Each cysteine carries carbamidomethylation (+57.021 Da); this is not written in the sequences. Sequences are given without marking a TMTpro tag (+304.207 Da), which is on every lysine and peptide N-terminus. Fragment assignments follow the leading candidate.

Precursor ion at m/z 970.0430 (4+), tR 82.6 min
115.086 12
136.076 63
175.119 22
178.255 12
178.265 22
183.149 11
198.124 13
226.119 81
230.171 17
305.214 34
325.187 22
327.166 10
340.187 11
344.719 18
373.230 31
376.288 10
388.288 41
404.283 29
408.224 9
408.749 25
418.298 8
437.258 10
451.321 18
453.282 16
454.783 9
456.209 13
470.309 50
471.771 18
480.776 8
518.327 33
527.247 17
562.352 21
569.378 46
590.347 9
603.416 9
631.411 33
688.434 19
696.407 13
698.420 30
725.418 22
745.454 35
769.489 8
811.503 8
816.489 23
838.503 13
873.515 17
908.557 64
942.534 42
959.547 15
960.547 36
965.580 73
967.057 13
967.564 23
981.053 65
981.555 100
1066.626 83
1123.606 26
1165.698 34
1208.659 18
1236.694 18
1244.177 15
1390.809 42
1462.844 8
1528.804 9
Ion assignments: 136.076 imm(Y), 175.119 y1, 198.124 int. PQ-CO, 226.119 int. PQ, 305.214 cleaved tag, 325.187 int. PQV, 327.166 int. PQT, 340.187 int. PIE, 376.288 a1, 404.283 b1, 453.282 y4-NH3, 454.783 y8 2+, 456.209 int. PQTE, 470.309 y4, 518.327 b2, 527.247 int. PQTEA, 562.352 int. EK, 569.378 y5, 603.416 a3, 631.411 b3, 688.434 b4, 698.420 y6, 725.418 int. YEK, 745.454 b5, 811.503 y7, 816.489 b6, 838.503 int. IYEK, 873.515 b7, 908.557 y8, 942.534 b8-H2O, 960.547 b8, 965.580 y9, 981.053 b13 2+, 981.555 b13 2+ isotope, 1066.626 y10, 1123.606 b9, 1165.698 y11, 1208.659 b17 2+, 1236.694 b10, 1244.177 b18 2+, 1390.809 y13, 1528.804 b12
Possible identities:
#1 VNIGGAGSYIYEKPQTEAPQVTGPIEVPVVR 99%
Modifications: only the fixed ones; Molecular formula: C163[13C]14H284N40[15N]4O52; Monoisotopic mass: 3876.1282 Da; Precursor error: +3.8 ppm; Explained intensity: 79%; Backbone bonds with an ion: 23 of 30; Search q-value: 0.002; Source protein: Cysteine-rich protein 2 (Crip2, Q9DCT8); Residues: 67-97; Species: Mus musculus; Precursor neutral mass: 3876.143 Da

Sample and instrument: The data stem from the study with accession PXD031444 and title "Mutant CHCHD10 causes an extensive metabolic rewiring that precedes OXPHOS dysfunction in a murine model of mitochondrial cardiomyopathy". The sample was sourced from Mus musculus. Conditions of this sample: material: heart. Digestion protease: trypsin. MS instrument: Orbitrap Fusion Lumos | fragmentation: HCD.